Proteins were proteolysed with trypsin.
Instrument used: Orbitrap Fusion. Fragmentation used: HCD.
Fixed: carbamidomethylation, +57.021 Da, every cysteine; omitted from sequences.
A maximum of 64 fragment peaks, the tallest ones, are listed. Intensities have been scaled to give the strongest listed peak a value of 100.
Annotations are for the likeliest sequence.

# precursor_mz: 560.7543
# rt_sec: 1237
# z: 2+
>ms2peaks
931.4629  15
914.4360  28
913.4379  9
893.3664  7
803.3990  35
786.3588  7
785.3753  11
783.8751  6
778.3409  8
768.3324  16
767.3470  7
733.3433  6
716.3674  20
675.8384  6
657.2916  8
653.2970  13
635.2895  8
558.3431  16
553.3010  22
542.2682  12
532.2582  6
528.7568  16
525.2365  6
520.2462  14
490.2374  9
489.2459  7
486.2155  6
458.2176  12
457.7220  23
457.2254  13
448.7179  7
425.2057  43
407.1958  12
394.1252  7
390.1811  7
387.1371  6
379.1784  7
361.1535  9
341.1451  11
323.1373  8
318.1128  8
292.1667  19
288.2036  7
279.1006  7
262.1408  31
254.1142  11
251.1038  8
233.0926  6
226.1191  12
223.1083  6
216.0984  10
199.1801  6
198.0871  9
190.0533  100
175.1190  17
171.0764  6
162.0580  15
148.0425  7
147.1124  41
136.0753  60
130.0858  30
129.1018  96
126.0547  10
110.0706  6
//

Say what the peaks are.
m/z 129.1018: y1-H2O
m/z 130.0858: y1-NH3
m/z 136.0753: Y immonium
m/z 147.1124: y1
m/z 162.0580: a1
m/z 190.0533: b1
m/z 198.0871: internal-QS-H2O
m/z 216.0984: internal-QS
m/z 223.1083: internal-SY-CO
m/z 233.0926: internal-SY-H2O
m/z 251.1038: internal-SY
m/z 254.1142: b2-CH4SO
m/z 262.1408: y2
m/z 279.1006: internal-YD
m/z 292.1667: internal-YK
m/z 318.1128: b2
m/z 341.1451: b3-CH4SO
m/z 387.1371: b3-H2O
m/z 407.1958: y3-H2O
m/z 425.2057: y3
m/z 457.2254: y7-H2O++
m/z 457.7220: y7-NH3++
m/z 528.7568: parent-CH4SO++
m/z 553.3010: y4
m/z 716.3674: y5
m/z 785.3753: y6-H2O
m/z 786.3588: y6-NH3
m/z 803.3990: y6
m/z 913.4379: y7-H2O
m/z 914.4360: y7-NH3
m/z 931.4629: y7

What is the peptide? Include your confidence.
(+42.01)-M(+15.99)QSYKYDK (very high)

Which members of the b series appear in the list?
b1 and b2.

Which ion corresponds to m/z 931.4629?
m/z 931.4629 is due to y7, that is, the last 7 residues (QSYKYDK), charge 1+.

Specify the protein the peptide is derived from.
Phospholipid phosphatase 3 (Plpp3, Q99JY8), residues 1 to 8.

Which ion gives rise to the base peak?
The peak at m/z 190.0533 comes from b1, that is, the first residue (M), charge 1+.